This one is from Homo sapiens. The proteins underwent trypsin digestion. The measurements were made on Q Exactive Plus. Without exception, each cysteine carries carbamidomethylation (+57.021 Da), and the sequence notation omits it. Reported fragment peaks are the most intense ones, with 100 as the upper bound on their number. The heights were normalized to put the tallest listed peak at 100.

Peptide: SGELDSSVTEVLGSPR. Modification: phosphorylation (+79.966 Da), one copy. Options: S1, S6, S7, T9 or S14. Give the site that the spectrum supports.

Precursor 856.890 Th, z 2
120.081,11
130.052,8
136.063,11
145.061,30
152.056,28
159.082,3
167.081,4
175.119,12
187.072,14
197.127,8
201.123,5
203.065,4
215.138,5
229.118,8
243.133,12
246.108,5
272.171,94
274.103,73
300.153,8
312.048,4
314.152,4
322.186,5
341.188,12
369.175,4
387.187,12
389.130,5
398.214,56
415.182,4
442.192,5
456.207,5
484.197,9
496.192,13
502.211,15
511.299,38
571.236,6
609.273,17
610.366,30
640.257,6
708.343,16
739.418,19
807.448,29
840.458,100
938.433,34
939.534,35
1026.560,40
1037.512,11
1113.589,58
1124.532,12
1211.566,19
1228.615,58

So it is S14: SGELDSSVTEVLGS[+79.9663]PR. The ions y4+ at 496.192, y5+ at 609.273 and y6+ at 708.343 fit S14 and not T9. Putting the modification on S14 matches y5+ at 609.273, y6+ at 708.343 and y8+ at 938.433; putting it on S7 does not. A modification at S14 accounts for y5+ at 609.273, y6+ at 708.343 and y8+ at 938.433, whereas one at S6 does not.

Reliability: very high, 99%
Peak labels: 175.119 -> y1+; 272.171 -> y2+; 496.192 -> y4+; 609.273 -> y5+; 708.343 -> y6+; 938.433 -> y8+; 1124.532 -> y10+; 1211.566 -> y11+; 145.061 -> b2+; 274.103 -> b3+; 387.187 -> b4+; 502.211 -> b5+; 398.214 -> y4-H3PO4+; 511.299 -> y5-H3PO4+; 610.366 -> y6-H3PO4+; 840.458 -> y8-H3PO4+; 1026.560 -> y10-H3PO4+; 1113.589 -> y11-H3PO4+; 1228.615 -> y12-H3PO4+; 369.175 -> b4-H2O+; 571.236 -> b6-H2O+; 246.108 -> a3+; 187.072 -> GE internal; 201.123 -> VT internal; 203.065 -> DS internal; 215.138 -> EL-CO internal; 229.118 -> LD internal; 243.133 -> EL internal; 300.153 -> GEL internal; 415.182 -> GELD internal